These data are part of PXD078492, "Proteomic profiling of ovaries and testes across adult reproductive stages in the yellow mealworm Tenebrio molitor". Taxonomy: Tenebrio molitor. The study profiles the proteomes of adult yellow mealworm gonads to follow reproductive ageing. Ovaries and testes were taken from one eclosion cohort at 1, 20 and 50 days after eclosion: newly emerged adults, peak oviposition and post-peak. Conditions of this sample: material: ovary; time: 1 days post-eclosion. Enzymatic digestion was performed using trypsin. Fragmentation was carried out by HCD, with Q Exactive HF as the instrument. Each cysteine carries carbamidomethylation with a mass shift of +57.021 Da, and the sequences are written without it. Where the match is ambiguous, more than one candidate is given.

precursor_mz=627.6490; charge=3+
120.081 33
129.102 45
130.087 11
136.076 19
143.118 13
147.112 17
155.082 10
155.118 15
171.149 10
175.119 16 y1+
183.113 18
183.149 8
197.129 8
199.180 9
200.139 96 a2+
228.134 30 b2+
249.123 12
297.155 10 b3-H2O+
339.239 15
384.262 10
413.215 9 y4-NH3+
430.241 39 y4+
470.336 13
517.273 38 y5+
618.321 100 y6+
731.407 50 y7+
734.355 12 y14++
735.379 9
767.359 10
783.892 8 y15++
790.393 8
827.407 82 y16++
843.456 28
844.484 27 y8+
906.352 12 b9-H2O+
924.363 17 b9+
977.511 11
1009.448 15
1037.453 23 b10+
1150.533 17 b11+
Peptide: NISVNDDGSILITSPTGR and a sodium ion in place of a proton (+21.982 Da), position not fixed by the fragments (90%)